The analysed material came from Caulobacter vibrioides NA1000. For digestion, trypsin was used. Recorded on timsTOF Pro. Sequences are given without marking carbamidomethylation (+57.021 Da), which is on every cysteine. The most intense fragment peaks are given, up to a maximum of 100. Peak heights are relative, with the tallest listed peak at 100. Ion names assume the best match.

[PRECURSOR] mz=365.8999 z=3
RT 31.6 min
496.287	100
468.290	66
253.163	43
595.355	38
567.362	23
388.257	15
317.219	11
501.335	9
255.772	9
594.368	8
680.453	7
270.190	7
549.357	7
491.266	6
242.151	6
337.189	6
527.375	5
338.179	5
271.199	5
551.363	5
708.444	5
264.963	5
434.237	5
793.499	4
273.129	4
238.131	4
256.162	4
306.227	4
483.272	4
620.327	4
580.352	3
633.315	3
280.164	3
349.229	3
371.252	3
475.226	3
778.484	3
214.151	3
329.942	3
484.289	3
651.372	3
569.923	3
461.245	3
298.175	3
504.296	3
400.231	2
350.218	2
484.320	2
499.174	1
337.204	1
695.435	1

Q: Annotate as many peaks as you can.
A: internal LAG = 242.151, b2-17 = 253.163, b2 = 270.190, y3 = 317.219, b3-18 = 349.229, b3-17 = 350.218, y4 = 388.257, a4 = 468.290, y5-17 = 484.320, b4 = 496.287, y5 = 501.335, a5 = 567.362, b5 = 595.355, b6 = 708.444

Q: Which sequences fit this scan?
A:
#1 LRPEVLAGLK: 99%

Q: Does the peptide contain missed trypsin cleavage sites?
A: None were missed.

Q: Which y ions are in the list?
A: y3, y4 and y5.

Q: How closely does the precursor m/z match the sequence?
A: The deviation from the calculated m/z of 365.9010 is -3.0 ppm.

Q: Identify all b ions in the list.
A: b2, b4, b5 and b6.